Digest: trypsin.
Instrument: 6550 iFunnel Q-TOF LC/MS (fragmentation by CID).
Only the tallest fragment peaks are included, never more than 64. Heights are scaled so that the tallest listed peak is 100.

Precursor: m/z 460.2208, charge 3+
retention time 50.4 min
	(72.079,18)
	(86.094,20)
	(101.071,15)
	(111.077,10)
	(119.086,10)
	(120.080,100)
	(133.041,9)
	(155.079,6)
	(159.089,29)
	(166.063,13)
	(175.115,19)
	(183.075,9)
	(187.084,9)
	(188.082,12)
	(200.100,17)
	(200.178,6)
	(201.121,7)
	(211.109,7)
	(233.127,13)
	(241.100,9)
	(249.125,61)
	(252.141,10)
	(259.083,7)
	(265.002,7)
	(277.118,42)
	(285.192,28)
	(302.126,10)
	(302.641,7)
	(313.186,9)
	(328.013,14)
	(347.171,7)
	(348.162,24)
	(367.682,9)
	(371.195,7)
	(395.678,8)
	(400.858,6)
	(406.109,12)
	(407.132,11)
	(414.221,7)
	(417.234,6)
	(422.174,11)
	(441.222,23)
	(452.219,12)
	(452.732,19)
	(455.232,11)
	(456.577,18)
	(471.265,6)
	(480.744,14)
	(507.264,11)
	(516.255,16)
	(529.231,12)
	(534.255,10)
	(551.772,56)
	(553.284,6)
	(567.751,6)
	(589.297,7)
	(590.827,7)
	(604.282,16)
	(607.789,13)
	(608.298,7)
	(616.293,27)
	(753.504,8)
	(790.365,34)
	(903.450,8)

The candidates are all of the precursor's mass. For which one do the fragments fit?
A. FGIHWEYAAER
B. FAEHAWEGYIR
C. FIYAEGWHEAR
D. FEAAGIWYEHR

D, namely FEAAGIWYEHR.

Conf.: very strong
Marked peaks: 441.22 is y3 +EHR, 604.28 is y4 +Y, 302.64 is y4++, 790.37 is y5 +W, 395.68 is y5++, 903.45 is y6 +I, 452.22 is y6++, 480.74 is y7++ +G, 516.26 is y8++ +A, 551.77 is y9++ +A, 616.29 is y10++ +E, 277.12 is b2 +FE, 348.16 is b3 +A, 589.30 is b6 +AGI, 607.79 is y10-NH3++, 249.13 is a2, 313.19 is AAGI internal, 86.09 is imm. L/I, 120.08 is imm. F, 159.09 is imm. W